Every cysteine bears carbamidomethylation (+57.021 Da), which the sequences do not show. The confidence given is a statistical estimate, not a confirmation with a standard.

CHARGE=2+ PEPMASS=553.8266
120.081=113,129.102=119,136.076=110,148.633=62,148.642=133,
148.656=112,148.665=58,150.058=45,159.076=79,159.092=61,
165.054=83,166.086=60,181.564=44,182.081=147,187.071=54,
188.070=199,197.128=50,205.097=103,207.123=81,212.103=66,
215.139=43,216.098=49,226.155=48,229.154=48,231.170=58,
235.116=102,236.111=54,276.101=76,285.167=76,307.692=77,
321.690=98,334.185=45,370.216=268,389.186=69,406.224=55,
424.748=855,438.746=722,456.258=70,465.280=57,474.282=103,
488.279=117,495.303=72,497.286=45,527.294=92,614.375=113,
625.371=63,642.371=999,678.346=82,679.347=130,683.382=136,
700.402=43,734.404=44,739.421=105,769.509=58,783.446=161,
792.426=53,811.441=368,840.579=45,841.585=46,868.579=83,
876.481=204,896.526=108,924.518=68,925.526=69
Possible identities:
* AGRPLFPHVL | near certain
Intensity explained: 38%
Backbone bonds with an ion: 6 of 9
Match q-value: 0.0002
Observed mass: 1105.639 Da
Order taken from the database: A1-R3, P4-L5
Matched peaks:
120.081=113 "imm(F)",129.102=119 "?",136.076=110 "?",148.633=62 "?",148.642=133 "?",
148.656=112 "?",148.665=58 "?",150.058=45 "?",159.076=79 "?",159.092=61 "?",
165.054=83 "?",166.086=60 "?",181.564=44 "?",182.081=147 "?",187.071=54 "?",
188.070=199 "?",197.128=50 "?",205.097=103 "?",207.123=81 "?",212.103=66 "?",
215.139=43 "?",216.098=49 "?",226.155=48 "?",229.154=48 "?",231.170=58 "y2+",
235.116=102 "?",236.111=54 "?",276.101=76 "?",285.167=76 "b3+",307.692=77 "?",
321.690=98 "b6++",334.185=45 "internal PHV",370.216=268 "b7++",389.186=69 "?",406.224=55 "?",
424.748=855 "?",438.746=722 "b8++",456.258=70 "?",465.280=57 "y4+",474.282=103 "?",
488.279=117 "b9++",495.303=72 "b5+",497.286=45 "?",527.294=92 "?",614.375=113 "a6+",
625.371=63 "?",642.371=999 "b6+",678.346=82 "?",679.347=130 "?",683.382=136 "?",
700.402=43 "?",734.404=44 "?",739.421=105 "b7+",769.509=58 "?",783.446=161 "?",
792.426=53 "?",811.441=368 "?",840.579=45 "?",841.585=46 "?",868.579=83 "?",
876.481=204 "b8+",896.526=108 "?",924.518=68 "?",925.526=69 "?"

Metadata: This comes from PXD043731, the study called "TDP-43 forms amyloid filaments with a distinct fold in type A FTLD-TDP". The analysed material came from Homo sapiens. The proteins were cleaved with chymotrypsin. The mass spectrometer used was Orbitrap Eclipse, with HCD as the fragmentation method.